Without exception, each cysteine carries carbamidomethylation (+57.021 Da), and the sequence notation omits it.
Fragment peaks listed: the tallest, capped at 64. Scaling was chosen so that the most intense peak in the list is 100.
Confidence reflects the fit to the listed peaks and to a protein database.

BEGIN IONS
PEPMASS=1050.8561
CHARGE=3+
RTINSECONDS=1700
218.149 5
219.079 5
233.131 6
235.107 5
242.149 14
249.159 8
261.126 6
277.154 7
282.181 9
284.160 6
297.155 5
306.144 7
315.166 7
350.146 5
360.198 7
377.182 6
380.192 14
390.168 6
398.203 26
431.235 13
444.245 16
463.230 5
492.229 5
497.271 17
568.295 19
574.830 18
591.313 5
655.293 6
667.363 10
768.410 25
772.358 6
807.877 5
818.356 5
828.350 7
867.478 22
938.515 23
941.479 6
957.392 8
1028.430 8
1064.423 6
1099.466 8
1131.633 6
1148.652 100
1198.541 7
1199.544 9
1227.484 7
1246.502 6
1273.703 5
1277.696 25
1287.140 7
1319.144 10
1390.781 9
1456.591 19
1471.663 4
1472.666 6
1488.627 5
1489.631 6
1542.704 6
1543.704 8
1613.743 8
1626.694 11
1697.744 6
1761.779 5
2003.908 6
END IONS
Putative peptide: NVTTVPDHLSYDEAAM[Oxidation]IEPLAVTVHAANR
Match confidence: very high, 99%
Alternatives: -
Modified residues: oxidation on M16
Elemental formula: C136H216N38O46S
Monoisotopic mass: 3149.5452 Da
Error: +0.4 ppm
Bonds covered: 14 of 28
Source protein: Alcohol dehydrogenase GroES domain protein (Cthe_0388, A3DCE7)
Position in protein: 127-155
Organism: Acetivibrio thermocellus
Labelled peaks:
- int(AM[Oxidation]), 219.079
- int(M[Oxidation]I-CO), 233.131
- int(M[Oxidation]I), 261.126
- int(PLA), 282.181
- b3-H2O, 297.155
- b3, 315.166
- int(PDH), 350.146
- y3, 360.198
- int(M[Oxidation]IE), 390.168
- b4-H2O, 398.203
- y4, 431.235
- int(PDHL), 463.230
- b5-H2O, 497.271
- y5, 568.295
- y11++, 574.830
- y6, 667.363
- y7, 768.410
- y8, 867.478
- y9, 938.515
- y11-NH3, 1131.633
- y11, 1148.652
- y12, 1277.696
- y13, 1390.781
- b13, 1471.663
- b13 13C, 1472.666
- b14, 1542.704
- b14 13C, 1543.704
- b15, 1613.743

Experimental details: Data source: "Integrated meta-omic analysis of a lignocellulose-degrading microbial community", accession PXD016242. Sample details: organism: SEM1b microbial consortium (Ruminiclostridium thermocellum, Coprothermobacter proteolyticus, Methanothermobacter thermautotrophicus and others); material: cells from culture; medium: spruce cellulose medium; time: 18 h. Digestion protease: trypsin. Mass spectrometer Q Exactive, fragmentation HCD.